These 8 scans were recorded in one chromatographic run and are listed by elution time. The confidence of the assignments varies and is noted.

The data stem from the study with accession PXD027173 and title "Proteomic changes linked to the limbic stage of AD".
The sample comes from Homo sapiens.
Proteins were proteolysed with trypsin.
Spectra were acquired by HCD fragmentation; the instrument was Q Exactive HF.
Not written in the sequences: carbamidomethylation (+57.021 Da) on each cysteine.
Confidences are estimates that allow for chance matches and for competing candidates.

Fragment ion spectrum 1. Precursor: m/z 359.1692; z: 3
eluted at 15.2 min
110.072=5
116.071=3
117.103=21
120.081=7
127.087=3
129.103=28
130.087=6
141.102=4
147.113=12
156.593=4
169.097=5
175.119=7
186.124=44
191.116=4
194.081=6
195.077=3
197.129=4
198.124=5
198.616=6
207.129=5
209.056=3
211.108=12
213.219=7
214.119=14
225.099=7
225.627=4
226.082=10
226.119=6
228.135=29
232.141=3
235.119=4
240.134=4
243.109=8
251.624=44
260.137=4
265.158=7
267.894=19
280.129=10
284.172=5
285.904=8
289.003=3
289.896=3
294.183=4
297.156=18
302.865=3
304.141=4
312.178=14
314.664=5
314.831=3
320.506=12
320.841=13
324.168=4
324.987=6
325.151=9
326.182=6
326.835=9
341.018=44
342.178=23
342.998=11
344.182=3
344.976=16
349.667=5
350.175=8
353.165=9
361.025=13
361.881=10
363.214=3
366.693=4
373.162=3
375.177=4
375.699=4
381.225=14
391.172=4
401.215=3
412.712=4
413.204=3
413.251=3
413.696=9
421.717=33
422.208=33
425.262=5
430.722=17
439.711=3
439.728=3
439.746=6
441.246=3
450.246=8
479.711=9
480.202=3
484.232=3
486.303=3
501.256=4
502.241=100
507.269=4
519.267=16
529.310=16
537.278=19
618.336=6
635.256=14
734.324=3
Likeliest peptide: VQNVSS[+79.9663]PHK, probability 98%
Matched intensity: 23%
From protein: Band 4.1-like protein 4B (EPB41L4B, Q9H329)
Residues: 721-729
Peak annotations: 110.072 (imm H); 129.103 (y_1-H2O); 130.087 (y_1-NH3); 147.113 (y_1); 191.116 (y_3^2); 211.108 (b_2-NH3); 225.627 (y_4-H3PO4^2); 228.135 (b_2); 284.172 (y_2); 324.168 (b_3-H2O); 325.151 (b_3-NH3); 342.178 (b_3); 353.165 (precursor-H2O^3); 363.214 (y_3-H2O); 375.699 (y_7-H3PO4^2); 381.225 (y_3); 413.251 (a_4); 439.728 (y_8-H3PO4^2); 441.246 (b_4); 450.246 (y_4-H3PO4); 479.711 (y_8-H2O^2); 480.202 (y_8-NH3^2); 537.278 (y_5-H3PO4); 635.256 (y_5); 734.324 (y_6)

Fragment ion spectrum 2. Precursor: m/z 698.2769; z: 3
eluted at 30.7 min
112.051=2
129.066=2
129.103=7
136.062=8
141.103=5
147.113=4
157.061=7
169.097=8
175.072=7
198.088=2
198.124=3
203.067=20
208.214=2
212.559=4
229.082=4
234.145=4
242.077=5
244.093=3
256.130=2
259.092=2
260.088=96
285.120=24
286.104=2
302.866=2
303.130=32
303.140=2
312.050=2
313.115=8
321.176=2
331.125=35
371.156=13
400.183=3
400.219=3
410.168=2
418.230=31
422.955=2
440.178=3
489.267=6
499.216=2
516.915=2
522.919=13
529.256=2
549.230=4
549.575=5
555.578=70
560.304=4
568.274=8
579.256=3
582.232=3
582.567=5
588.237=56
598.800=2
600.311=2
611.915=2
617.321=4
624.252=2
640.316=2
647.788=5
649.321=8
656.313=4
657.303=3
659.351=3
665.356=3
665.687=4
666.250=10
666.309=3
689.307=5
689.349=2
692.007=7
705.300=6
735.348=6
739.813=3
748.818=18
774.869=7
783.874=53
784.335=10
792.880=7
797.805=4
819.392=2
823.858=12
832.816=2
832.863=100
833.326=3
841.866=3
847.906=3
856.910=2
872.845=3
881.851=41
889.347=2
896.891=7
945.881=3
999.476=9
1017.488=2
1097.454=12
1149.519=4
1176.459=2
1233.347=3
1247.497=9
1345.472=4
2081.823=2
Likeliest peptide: SDGAPASDS[+79.9663]KPGS[+79.9663]SEAAPSSK, probability 50% or SDGAPASDS[+79.9663]KPGSS[+79.9663]EAAPSSK, probability 50%
Localization is not certain.
From protein: Brain acid soluble protein 1 (BASP1, P80723)
Residues: 164-184
Peak annotations under the best match: 129.066 (int(GA)); 129.103 (y_1-H2O); 141.103 (int(AP-CO)); 147.113 (y_1); 169.097 (int(AP)); 175.072 (a_2); 203.067 (b_2); 234.145 (y_2); 242.077 (b_3-H2O); 244.093 (int(DGA)); 256.130 (int(PAS)); 260.088 (b_3); 303.130 (a_4); 313.115 (b_4-H2O); 321.176 (y_3); 331.125 (b_4); 371.156 (int(PASD)); 400.219 (y_4-H2O); 410.168 (b_5-H2O); 418.230 (y_4); 489.267 (y_5); 499.216 (b_6); 549.230 (y_11^2); 560.304 (y_6); 611.915 (y_18^3); 647.788 (y_13-H3PO4^2); 666.250 (int(PASDS[+79.9663]K)); 689.349 (y_7); 705.300 (y_14-H3PO4^2); 748.818 (y_15-H3PO4^2); 784.335 (y_16-H3PO4^2); 797.805 (y_15^2); 832.863 (y_17-H3PO4^2); 833.326 (y_16^2); 872.845 (y_17-H2O^2); 881.851 (y_17^2); 896.891 (y_19-H3PO4^2); 945.881 (y_19^2); 999.476 (y_11-H3PO4); 1097.454 (y_11)

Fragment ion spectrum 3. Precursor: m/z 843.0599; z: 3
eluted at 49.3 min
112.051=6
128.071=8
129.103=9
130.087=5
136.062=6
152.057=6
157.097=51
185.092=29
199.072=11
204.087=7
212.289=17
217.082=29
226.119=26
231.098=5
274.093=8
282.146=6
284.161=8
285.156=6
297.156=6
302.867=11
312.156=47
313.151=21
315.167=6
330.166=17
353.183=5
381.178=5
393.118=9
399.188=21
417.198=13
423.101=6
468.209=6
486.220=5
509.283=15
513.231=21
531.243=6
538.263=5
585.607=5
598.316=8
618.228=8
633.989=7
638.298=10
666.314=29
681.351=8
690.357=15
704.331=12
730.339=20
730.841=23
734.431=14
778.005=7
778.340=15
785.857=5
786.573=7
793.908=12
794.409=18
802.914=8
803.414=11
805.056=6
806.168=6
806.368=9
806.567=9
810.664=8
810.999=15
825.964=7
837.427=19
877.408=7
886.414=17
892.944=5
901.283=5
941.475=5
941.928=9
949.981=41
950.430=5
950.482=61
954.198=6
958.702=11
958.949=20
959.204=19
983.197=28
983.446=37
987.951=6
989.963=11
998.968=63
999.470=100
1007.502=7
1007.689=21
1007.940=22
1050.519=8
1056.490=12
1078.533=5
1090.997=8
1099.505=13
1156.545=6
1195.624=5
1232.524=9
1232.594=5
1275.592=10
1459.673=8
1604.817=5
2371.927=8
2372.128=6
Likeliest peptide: DTLSNPQSPQPS[+79.9663]PYNSPKPQHK, probability 50% or DTLSNPQSPQPSPYNS[+79.9663]PKPQHK, probability 45%
Localization is not certain.
From protein: E3 ubiquitin-protein ligase NEDD4-like (NEDD4L, Q96PU5)
Residues: 472-493
Peak annotations under the best match: 129.103 (y_1-H2O); 130.087 (y_1-NH3); 199.072 (b_2-H2O); 217.082 (b_2); 297.156 (int(LSN-H2O)); 312.156 (b_3-H2O); 313.151 (int(PQS)); 315.167 (int(LSN)); 330.166 (b_3); 393.118 (int(QPS[+79.9663])); 399.188 (b_4-H2O); 417.198 (b_4); 509.283 (y_4); 513.231 (b_5-H2O); 531.243 (b_5); 538.263 (int(PQSPQ)); 598.316 (y_10^2); 681.351 (y_12-H3PO4^2); 730.339 (y_12^2); 730.841 (y_12^2 13C); 734.431 (y_6); 785.857 (y_13-NH3^2); 793.908 (y_14-H3PO4^2); 794.409 (y_14-H3PO4^2 13C); 837.427 (y_15-H3PO4^2); 877.408 (y_15-H2O^2); 886.414 (y_15^2); 941.928 (y_16-NH3^2); 949.981 (y_17-H3PO4^2); 950.482 (y_17-H3PO4^2 13C); 989.963 (y_17-H2O^2); 998.968 (y_17^2); 999.470 (y_17^2 13C); 1050.519 (y_19-H3PO4^2); 1090.997 (y_19-NH3^2); 1099.505 (y_19^2); 1195.624 (y_10); 1459.673 (y_12)

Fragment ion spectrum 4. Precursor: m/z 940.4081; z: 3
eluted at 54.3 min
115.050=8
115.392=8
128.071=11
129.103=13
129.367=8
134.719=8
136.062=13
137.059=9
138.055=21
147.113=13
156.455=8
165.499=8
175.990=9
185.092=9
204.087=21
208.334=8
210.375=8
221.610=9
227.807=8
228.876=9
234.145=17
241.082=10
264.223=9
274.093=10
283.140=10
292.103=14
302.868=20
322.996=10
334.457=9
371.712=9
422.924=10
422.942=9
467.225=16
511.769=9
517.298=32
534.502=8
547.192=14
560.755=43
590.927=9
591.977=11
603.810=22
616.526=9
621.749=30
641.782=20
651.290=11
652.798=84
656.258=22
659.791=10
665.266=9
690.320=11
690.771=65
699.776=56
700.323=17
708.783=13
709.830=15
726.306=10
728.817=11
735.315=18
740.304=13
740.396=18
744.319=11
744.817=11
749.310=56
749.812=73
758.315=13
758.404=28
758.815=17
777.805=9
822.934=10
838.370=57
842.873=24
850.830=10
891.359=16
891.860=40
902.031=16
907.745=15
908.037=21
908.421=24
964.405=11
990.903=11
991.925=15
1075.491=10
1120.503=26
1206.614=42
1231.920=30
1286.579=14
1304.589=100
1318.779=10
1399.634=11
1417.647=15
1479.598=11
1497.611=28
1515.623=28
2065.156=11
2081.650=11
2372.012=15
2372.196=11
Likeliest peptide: GSHVHSGPTSAGS[+79.9663]SSVPSPGQPGS[+79.9663]PSVSK, probability 50% or GSHVHS[+79.9663]GPTSAGSSSVPSPGQPGS[+79.9663]PSVSK, probability 10% or GS[+79.9663]HVHSGPTSAGSSSVPSPGQPGS[+79.9663]PSVSK, probability 10% or GSHVHSGPTS[+79.9663]AGSSSVPSPGQPGS[+79.9663]PSVSK, probability 5% or something else, probability 25%
Localization is not certain.
Peak annotations under the best match: 129.103 (y_1-H2O); 147.113 (y_1); 185.092 (int(PS)); 234.145 (y_2); 283.140 (int(PGQ)); 467.225 (int(PSPGQ)); 511.769 (y_11-H3PO4^2); 517.298 (y_5); 560.755 (y_11^2); 603.810 (y_13-H3PO4^2); 621.749 (b_13^2); 652.798 (y_13^2); 656.258 (b_14-H2O^2); 659.791 (b_15-H3PO4^2); 665.266 (b_14^2); 699.776 (b_15-H2O^2); 708.783 (b_15^2); 740.396 (y_8-H3PO4); 749.310 (b_16-H2O^2); 749.812 (b_16-H2O^2 13C); 758.315 (b_16^2); 758.815 (b_16^2 13C); 838.370 (y_8); 907.745 (precursor-H3PO4^3); 1075.491 (b_12); 1120.503 (y_11); 1206.614 (y_13-H3PO4); 1286.579 (y_13-H2O); 1304.589 (y_13); 1417.647 (b_16-H3PO4); 1497.611 (b_16-H2O); 1515.623 (b_16)

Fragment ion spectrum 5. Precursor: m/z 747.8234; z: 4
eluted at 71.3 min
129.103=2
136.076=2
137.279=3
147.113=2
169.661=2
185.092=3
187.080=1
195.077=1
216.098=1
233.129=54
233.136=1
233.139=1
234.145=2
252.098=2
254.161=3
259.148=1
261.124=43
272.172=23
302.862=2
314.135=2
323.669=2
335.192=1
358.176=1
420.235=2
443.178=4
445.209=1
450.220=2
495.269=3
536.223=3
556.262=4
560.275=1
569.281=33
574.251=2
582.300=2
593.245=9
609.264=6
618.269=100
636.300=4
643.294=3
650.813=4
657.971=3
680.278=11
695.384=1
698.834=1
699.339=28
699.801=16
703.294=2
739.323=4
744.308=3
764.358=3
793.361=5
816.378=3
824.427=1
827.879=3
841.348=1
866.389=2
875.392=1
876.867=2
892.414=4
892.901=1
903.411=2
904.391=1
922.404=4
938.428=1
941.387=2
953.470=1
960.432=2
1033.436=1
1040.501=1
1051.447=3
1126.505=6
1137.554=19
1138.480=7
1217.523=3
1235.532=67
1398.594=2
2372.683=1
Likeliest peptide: RPPS[+79.9663]PEPSTKVS[+79.9663]EEAESQQQWDTSK, probability 55% or RPPS[+79.9663]PEPS[+79.9663]TKVSEEAESQQQWDTSK, probability 20% or RPPS[+79.9663]PEPST[+79.9663]KVSEEAESQQQWDTSK, probability 15%
Localization is not certain.
From protein: Spectrin beta chain, non-erythrocytic 1 (SPTBN1, Q01082)
Residues: 2099-2123
Peak annotations under the best match: 129.103 (y_1-H2O); 147.113 (y_1); 234.145 (y_2); 254.161 (b_2); 259.148 (b_5-H3PO4^2); 323.669 (b_6-H3PO4^2); 335.192 (y_3); 420.235 (b_4-H3PO4); 450.220 (y_4); 636.300 (y_5); 703.294 (b_12-H2O^2); 744.308 (b_6); 764.358 (y_6); 827.879 (b_15-H3PO4^2); 875.392 (y_7-NH3); 876.867 (b_15^2); 892.414 (y_7); 941.387 (b_16^2)

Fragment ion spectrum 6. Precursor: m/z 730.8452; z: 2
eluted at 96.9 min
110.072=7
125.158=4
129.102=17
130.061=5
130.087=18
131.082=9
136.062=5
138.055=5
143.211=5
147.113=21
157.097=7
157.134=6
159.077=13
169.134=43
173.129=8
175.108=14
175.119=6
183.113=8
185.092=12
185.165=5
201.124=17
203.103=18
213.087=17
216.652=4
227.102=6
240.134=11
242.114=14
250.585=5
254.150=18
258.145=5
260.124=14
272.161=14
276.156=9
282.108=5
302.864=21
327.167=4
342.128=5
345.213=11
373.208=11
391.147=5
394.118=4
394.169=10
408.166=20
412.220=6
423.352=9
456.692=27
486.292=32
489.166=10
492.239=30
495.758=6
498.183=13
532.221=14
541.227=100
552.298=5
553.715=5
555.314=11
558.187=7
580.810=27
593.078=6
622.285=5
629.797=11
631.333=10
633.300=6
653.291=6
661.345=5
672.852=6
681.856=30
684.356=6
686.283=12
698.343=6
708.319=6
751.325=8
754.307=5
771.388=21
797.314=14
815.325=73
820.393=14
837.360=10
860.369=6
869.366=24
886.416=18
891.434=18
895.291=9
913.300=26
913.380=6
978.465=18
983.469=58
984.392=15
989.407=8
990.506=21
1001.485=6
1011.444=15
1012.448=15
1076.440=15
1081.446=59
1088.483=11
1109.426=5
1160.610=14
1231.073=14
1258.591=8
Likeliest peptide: TTGIVET[+79.9663]HFTFK, probability 50% or TTGIVETHFT[+79.9663]FK, probability 50%
Localization is not certain.
Peak annotations under the best match: 110.072 (imm H); 129.102 (y_1-H2O); 130.087 (y_1-NH3); 147.113 (y_1); 175.108 (a_2); 185.092 (b_2-H2O); 203.103 (b_2); 242.114 (b_3-H2O); 254.150 (int(TGI-H2O)); 260.124 (b_3); 272.161 (int(TGI)); 345.213 (a_4); 373.208 (b_4); 495.758 (y_8-H3PO4^2); 552.298 (y_9-H3PO4^2); 580.810 (y_10-H3PO4^2); 629.797 (y_10^2); 631.333 (y_11-H3PO4^2); 661.345 (y_5-H2O); 681.856 (precursor-H3PO4^2); 684.356 (b_7-H3PO4); 860.369 (y_6); 891.434 (y_7-H3PO4); 989.407 (y_7); 990.506 (y_8-H3PO4); 1088.483 (y_8); 1160.610 (y_10-H3PO4); 1258.591 (y_10)

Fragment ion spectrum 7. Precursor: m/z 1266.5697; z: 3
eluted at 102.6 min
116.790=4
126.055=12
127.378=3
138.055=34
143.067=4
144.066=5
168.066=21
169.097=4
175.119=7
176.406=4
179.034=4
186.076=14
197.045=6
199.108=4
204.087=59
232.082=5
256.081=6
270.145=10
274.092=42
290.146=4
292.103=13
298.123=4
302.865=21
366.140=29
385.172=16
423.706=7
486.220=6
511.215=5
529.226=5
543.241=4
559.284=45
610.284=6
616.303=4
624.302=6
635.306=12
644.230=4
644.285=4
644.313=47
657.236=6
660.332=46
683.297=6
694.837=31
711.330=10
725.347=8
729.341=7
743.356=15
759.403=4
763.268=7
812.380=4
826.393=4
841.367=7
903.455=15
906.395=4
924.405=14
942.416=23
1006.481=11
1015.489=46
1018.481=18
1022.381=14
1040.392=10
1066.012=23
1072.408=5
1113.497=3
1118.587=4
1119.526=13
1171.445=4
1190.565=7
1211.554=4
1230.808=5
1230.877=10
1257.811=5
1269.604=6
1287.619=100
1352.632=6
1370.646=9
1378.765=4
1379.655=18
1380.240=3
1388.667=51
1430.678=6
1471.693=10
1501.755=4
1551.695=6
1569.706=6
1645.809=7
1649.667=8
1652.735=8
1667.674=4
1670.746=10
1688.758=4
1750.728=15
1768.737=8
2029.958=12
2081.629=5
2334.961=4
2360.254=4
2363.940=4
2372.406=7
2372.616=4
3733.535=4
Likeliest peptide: SAT[+79.9663]PATDGSATPATDGSVTPATDGSITPATDGSVTPATDR, probability 40% or S[+79.9663]ATPATDGSATPATDGSVTPATDGSITPATDGSVTPATDR, probability 30% or SATPAT[+79.9663]DGSATPATDGSVTPATDGSITPATDGSVTPATDR, probability 15% or SATPATDGS[+79.9663]ATPATDGSVTPATDGSITPATDGSVTPATDR, probability 10%
Localization is not certain.
From protein: CaM kinase-like vesicle-associated protein (CAMKV, Q8NCB2)
Residues: 385-424
Peak annotations under the best match: 169.097 (int(PA)); 175.119 (y_1); 199.108 (int(TP)); 270.145 (int(PAT)); 290.146 (y_2); 385.172 (int(PATD)); 529.226 (int(PATDGS)); 559.284 (y_5); 635.306 (y_13-H2O^2); 644.313 (y_13^2); 660.332 (y_6); 683.297 (b_8-H3PO4); 694.837 (y_14^2); 759.403 (y_7); 763.268 (b_8-H2O); 841.367 (b_10-H3PO4); 903.455 (y_9); 942.416 (b_11-H3PO4); 1006.481 (y_21-H2O^2); 1015.489 (y_21^2); 1018.481 (y_10); 1022.381 (b_11-H2O); 1040.392 (b_11); 1066.012 (y_22^2); 1119.526 (y_11); 1190.565 (y_12); 1211.554 (b_14-H3PO4); 1269.604 (y_13-H2O); 1287.619 (y_13); 1370.646 (y_14-H2O); 1379.655 (y_29^2); 1388.667 (y_14); 1501.755 (y_15); 1569.706 (b_18-H3PO4); 1645.809 (y_17); 1649.667 (b_18-H2O); 1667.674 (b_18); 1670.746 (b_19-H3PO4); 1750.728 (b_19-H2O); 1768.737 (b_19); 2029.958 (y_21)

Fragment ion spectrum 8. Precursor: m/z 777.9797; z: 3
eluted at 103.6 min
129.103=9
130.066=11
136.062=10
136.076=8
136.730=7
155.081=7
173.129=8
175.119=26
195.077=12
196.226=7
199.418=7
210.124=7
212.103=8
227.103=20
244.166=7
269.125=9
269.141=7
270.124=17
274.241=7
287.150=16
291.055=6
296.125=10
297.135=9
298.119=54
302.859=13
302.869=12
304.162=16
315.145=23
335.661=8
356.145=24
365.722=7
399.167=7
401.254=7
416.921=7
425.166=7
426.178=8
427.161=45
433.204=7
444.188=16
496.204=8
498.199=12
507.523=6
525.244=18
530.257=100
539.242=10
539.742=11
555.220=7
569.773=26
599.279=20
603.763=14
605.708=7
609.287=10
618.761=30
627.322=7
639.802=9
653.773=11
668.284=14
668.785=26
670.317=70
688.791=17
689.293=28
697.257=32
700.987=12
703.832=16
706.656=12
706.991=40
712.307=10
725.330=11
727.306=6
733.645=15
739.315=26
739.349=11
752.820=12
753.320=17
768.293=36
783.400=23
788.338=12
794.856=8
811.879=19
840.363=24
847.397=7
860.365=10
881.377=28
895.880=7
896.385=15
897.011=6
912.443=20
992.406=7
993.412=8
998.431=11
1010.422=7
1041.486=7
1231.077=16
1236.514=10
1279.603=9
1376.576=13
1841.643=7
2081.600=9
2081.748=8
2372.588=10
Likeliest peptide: QWEAGSAGAAS[+79.9663]PEELAS[+79.9663]PEER, probability 99%
Matched intensity: 58%
From protein: Kelch repeat and BTB domain-containing protein 11 (KBTBD11, O94819)
Residues: 77-97
Peak annotations: 175.119 (y_1); 227.103 (int(PE)); 287.150 (a_2); 297.135 (b_2-H2O); 298.119 (b_2-NH3); 304.162 (y_2); 315.145 (b_2); 335.661 (y_6-H3PO4^2); 356.145 (int(PEE)); 426.178 (b_3-H2O); 427.161 (b_3-NH3); 433.204 (y_3); 444.188 (b_3); 498.199 (b_4-NH3); 530.257 (y_4); 555.220 (b_5-NH3); 569.773 (y_10-H3PO4^2); 599.279 (y_5-H3PO4); 618.761 (y_10^2); 670.317 (y_6-H3PO4); 688.791 (y_12-H3PO4^2); 689.293 (y_12-H3PO4^2 13C); 697.257 (y_5); 712.307 (b_7-H2O); 752.820 (y_14-H3PO4^2); 753.320 (y_14-H3PO4^2 13C); 768.293 (y_6); 783.400 (y_7-H3PO4); 788.338 (y_15-H3PO4^2); 840.363 (b_9-H2O); 860.365 (y_17-H3PO4^2); 881.377 (y_7); 895.880 (y_18-H3PO4^2); 912.443 (y_8-H3PO4); 992.406 (y_8-H2O); 993.412 (y_8-H2O 13C); 998.431 (b_11-H3PO4); 1010.422 (y_8); 1041.486 (y_9-H3PO4); 1236.514 (y_10); 1376.576 (y_12-H3PO4)